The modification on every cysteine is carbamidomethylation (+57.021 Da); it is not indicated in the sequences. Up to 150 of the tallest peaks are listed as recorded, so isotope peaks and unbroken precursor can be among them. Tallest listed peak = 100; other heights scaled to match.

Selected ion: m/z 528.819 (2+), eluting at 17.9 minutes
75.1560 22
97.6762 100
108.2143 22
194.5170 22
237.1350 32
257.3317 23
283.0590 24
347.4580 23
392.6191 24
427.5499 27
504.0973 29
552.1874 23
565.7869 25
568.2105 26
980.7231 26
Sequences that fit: {"HVIPTKHPK": "60%"}
Precursor neutral mass: 1055.623 Da
Fragment annotation: 237.1350 b2+

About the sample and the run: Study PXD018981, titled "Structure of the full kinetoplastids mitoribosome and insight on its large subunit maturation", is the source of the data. Species listed for the study: Leishmania tarentolae and Trypanosoma cruzi cruzi. Proteolysis: trypsin. Data were collected with HCD fragmentation on Q Exactive.